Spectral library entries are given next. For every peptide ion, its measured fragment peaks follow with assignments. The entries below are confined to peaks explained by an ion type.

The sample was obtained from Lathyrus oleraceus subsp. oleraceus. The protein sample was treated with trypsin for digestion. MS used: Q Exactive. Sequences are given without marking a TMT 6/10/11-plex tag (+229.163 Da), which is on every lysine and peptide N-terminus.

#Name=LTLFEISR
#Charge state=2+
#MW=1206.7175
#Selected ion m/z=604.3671
mass  relative abundance  label
112.09  81  immonium R-NH3
120.08  343  immonium F
157.11  23  y1-H2O
175.12  556  y1
230.17  1000  intact tag
244.14  22  y2-H2O
245.12  203  y2-NH3
262.15  126  y2
315.26  216  a1
343.25  311  b1
344.20  19  TLF-H2O internal
357.22  42  y3-H2O
358.21  51  y3-NH3
362.21  79  TLF internal
375.24  272  y3
390.20  97  LFE internal
416.31  44  a2
426.29  44  b2-H2O
444.30  394  b2
477.24  23  FEIS internal
487.25  24  y4-NH3
491.25  102  TLFE internal
504.28  62  y4
529.39  106  a3
539.38  70  b3-H2O
557.39  627  b3
634.32  24  y5-NH3
651.34  85  y5
676.46  124  a4
704.45  519  b4
764.43  47  y6
805.50  150  a5
833.50  720  b5
865.48  289  y7
946.58  39  b6
1207.73  812  prec
Estimated confidence: almost certain

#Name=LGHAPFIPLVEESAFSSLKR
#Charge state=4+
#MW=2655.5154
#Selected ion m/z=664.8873
mass  relative abundance  label
110.07  100  immonium H
112.09  12  immonium R-NH3
120.08  89  immonium F
141.10  13  AP-CO internal
169.10  26  AP internal
175.12  100  y1
183.15  295  IP-CO internal
185.16  42  LV-CO internal
201.12  33  SL internal
211.14  292  IP internal
213.16  17  LV internal
217.13  322  PF-CO internal
229.12  36  VE internal
230.17  198  intact tag
245.13  156  PF internal
259.09  16  EE internal
310.21  60  PLV internal
315.26  50  a1
316.17  18  APF internal
343.25  87  b1
358.16  12  VEE internal
358.21  14  PFI internal
400.28  222  b2
410.27  14  y5^2
439.26  28  PLVE internal
483.29  13  b7^2
509.34  418  a3
515.35  11  y2-NH3
519.32  17  y7^2
537.33  878  b3
568.30  11  PLVEE internal
580.38  170  a4
608.37  1000  b4
628.44  15  y3-NH3
645.42  12  SSLK internal
677.43  28  a5
705.42  221  b5
715.47  21  y4-NH3
732.49  20  y4
802.50  33  y5-NH3
819.53  43  y5
824.50  314  a6
852.49  283  b6
937.58  90  a7
949.57  25  y6-NH3
965.58  19  b7
966.59  101  y6
1037.63  48  y7
1107.64  40  y8-NH3
1124.66  243  y8
1235.70  34  y9-H2O
1236.68  35  y9-NH3
1253.71  224  y9
1364.73  72  y10-H2O
1382.75  376  y10
1463.80  32  y11-H2O
1481.82  413  y11
1594.90  168  y12
1674.94  46  y13-NH3
1691.96  482  y13
Estimated confidence: almost certain

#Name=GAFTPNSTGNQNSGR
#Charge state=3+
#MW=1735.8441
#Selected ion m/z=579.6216
mass  relative abundance  label
112.09  41  immonium R-NH3
120.08  126  immonium F
158.09  108  y1-NH3
174.09  21  NS-CO internal
175.12  119  y1
184.11  41  PN-CO internal
202.08  47  NS internal
212.10  225  PN internal
215.11  38  y2-NH3
230.17  394  intact tag
232.14  88  y2
259.20  41  a1
281.12  46  PNS-H2O internal
287.19  177  b1
299.14  34  PNS internal
302.15  35  y3-NH3
319.17  69  y3
330.23  315  a2
358.23  671  b2
416.19  87  y4-NH3
433.22  119  y4
477.30  426  a3
505.30  1000  b3
543.26  38  y5-H2O
544.25  72  y5-NH3
561.27  73  y5
588.33  277  b4-H2O
606.34  691  b4
658.29  68  y6-NH3
675.32  96  y6
715.31  117  y7-NH3
732.34  423  y7
817.44  79  b6
833.39  106  y8
920.42  150  y9
1034.46  44  y10
Estimated confidence: almost certain

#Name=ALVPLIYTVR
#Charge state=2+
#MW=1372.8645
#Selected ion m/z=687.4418
mass  relative abundance  label
112.09  40  immonium R-NH3
136.08  280  immonium Y
175.12  439  y1
230.17  942  intact tag
257.16  86  y2-NH3
273.21  277  a1
274.19  105  y2
301.21  694  b1
310.21  62  LVP internal
324.23  291  PLI internal
358.21  73  y3-NH3
375.24  67  y3
386.30  207  a2
414.29  875  b2
423.30  25  LVPL internal
485.36  139  a3
487.29  61  PLIY internal
513.36  1000  b3
521.27  84  y4-NH3
538.30  62  y4
588.34  69  PLIYT internal
610.41  179  b4
651.38  39  y5
695.50  73  a5
723.50  579  b5
808.58  37  a6
836.58  187  b6
843.51  29  y7-H2O
844.50  58  y7-NH3
861.52  598  y7
960.59  113  y8
999.65  55  b7
1073.67  231  y9
1100.68  32  b8
Estimated confidence: almost certain

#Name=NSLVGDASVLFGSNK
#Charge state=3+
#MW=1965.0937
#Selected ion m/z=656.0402
mass  relative abundance  label
120.08  417  immonium F
230.17  1000  intact tag
272.12  56  VGD internal
344.21  79  b1
376.28  261  y1
385.21  42  LVGD internal
403.25  49  a2
413.23  25  b2-H2O
431.24  210  b2
490.32  116  y2
516.33  42  a3
544.33  535  b3
577.35  113  y3
615.40  32  a4
625.39  36  b4-H2O
634.37  357  y4
643.40  338  b4
700.42  127  b5
781.44  189  y5
815.45  552  b6
886.48  116  b7
955.51  324  b8-H2O
973.51  234  b8
Estimated confidence: almost certain

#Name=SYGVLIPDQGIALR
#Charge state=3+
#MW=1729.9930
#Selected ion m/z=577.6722
mass  relative abundance  label
157.13  26  IA-CO internal
158.09  39  y1-NH3
171.11  12  GI internal
175.12  159  y1
185.09  70  PD-CO internal
185.13  27  IA internal
186.09  19  QG internal
213.09  92  PD internal
216.10  18  DQ-CO internal
230.17  206  intact tag
242.15  34  GIA internal
244.09  25  DQ internal
271.18  43  y2-NH3
288.20  23  y2
299.17  35  QGI internal
301.11  50  DQG internal
317.20  109  b1
341.15  56  PDQ internal
342.21  43  y3-NH3
359.24  66  y3
370.21  16  QGIA internal
398.17  72  PDQG internal
452.27  46  a2
472.32  25  y4
480.27  120  b2
509.29  40  a3
511.25  22  PDQGI internal
512.32  13  y5-NH3
529.35  135  y5
537.29  746  b3
582.29  20  PDQGIA internal
608.36  473  a4
636.35  1000  b4
640.38  111  y6-NH3
657.40  390  y6
721.44  97  a5
749.44  459  b5
755.41  18  y7-NH3
772.43  217  y7
851.47  13  y8-H2O
852.46  22  y8-NH3
869.48  491  y8
Estimated confidence: almost certain